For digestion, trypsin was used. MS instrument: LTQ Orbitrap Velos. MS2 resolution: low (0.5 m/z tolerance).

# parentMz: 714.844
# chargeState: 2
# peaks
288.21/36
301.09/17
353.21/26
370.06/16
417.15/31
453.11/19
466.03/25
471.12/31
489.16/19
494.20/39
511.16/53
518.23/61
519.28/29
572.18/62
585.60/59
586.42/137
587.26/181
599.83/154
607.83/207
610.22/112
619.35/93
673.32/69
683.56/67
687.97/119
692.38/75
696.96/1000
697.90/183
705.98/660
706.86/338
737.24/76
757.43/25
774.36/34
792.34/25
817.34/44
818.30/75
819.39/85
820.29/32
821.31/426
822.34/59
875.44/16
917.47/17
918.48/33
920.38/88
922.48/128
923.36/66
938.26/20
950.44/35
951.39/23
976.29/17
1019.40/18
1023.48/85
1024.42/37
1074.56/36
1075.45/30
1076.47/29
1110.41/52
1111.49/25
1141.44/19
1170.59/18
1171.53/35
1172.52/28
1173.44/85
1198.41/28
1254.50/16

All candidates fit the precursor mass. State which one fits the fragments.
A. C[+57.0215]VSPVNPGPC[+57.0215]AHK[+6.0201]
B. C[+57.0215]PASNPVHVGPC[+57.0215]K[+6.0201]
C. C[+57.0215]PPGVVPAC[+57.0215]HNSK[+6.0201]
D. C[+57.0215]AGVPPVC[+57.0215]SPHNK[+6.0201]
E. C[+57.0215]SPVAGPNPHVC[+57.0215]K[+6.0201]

The answer is C, C[+57.0215]PPGVVPAC[+57.0215]HNSK[+6.0201]. Matched b and y ions per candidate: 1 for A, 3 for B, 9 for C, 0 for D and 1 for E.

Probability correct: 0.99
What each peak is:
b5	511.16
y11^2	586.42
b6	610.22
prec-18^2	705.98
y7	819.39
y7 13C	820.29
y8	918.48
b9-18	920.38
y10	1074.56